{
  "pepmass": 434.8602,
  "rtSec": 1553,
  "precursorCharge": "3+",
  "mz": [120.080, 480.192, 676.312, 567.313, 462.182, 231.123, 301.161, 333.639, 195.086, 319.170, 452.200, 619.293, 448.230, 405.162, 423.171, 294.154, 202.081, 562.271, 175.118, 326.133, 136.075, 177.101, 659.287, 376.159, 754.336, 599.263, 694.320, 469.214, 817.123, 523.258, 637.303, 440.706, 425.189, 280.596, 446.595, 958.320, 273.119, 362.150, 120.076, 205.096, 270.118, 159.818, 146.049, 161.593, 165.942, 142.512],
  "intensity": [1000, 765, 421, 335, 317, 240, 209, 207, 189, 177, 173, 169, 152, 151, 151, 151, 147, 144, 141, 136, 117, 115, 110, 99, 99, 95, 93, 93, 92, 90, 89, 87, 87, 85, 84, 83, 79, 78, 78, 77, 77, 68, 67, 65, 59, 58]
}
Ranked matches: none found
Precursor neutral mass: 1301.559 Da

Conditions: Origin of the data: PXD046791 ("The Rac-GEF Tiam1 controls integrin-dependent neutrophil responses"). The specimen is from Mus musculus. The sample: material: neutrophils; treatment: fMLP; bait GST-Rac1-G15A; extract: GST-Rac1-G15A pull-down, high-pH reversed-phase fractions. Digestion was done with trypsin. MS2 spectra: HCD, acquired on Orbitrap Fusion Lumos.